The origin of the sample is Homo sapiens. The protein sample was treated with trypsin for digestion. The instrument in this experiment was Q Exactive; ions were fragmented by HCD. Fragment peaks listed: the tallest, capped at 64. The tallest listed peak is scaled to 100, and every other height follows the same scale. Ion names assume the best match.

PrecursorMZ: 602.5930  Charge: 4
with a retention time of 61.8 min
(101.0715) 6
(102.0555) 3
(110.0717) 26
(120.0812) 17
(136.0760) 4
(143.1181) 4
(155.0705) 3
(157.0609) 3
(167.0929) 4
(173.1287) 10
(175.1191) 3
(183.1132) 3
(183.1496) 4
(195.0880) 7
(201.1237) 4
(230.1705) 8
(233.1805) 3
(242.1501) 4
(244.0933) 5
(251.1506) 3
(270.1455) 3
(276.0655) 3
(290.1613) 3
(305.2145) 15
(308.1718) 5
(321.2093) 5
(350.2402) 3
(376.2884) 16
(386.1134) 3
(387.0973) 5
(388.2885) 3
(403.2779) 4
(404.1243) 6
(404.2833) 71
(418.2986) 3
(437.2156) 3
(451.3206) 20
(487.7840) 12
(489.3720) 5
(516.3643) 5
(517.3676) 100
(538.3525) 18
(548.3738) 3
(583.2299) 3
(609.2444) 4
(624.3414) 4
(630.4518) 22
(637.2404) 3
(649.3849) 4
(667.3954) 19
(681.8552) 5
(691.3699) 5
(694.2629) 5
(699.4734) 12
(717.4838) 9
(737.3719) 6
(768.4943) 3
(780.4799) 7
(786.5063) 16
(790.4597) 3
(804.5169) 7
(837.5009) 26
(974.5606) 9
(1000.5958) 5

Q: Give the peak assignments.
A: 451.3206 = y1, 538.3525 = y2, 667.3954 = y3, 780.4799 = y4, 837.5009 = y5, 974.5606 = y6, 487.7840 = y6²⁺, 624.3414 = y8²⁺, 681.8552 = y9²⁺, 404.2833 = b1, 517.3676 = b2, 630.4518 = b3, 717.4838 = b4, 804.5169 = b5, 649.3849 = y3-H2O, 737.3719 = y10-NH3²⁺, 699.4734 = b4-H2O, 786.5063 = b5-H2O, 376.2884 = a1, 489.3720 = a2, 167.0929 = HG-CO internal, 173.1287 = IS-CO internal, 183.1132 = IS-H2O internal, 195.0880 = HG internal, 201.1237 = IS internal, 242.1501 = LQ internal, 244.0933 = QD internal, 251.1506 = LH internal, 276.0655 = DC[Carbamidomethyl] internal, 308.1718 = LHG internal, 404.1243 = QDC[Carbamidomethyl] internal, 437.2156 = HGIE internal, 101.0715 = imm. Q, 102.0555 = imm. E, 110.0717 = imm. H, 305.2145 = cleaved tag

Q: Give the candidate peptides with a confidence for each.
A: [TMTpro]-VLISSLQDC[Carbamidomethyl]LHGIESK[TMTpro] (prob. 99%)

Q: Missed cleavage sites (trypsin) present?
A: Missed cleavages: none.

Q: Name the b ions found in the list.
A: b1, b2, b3, b4 and b5.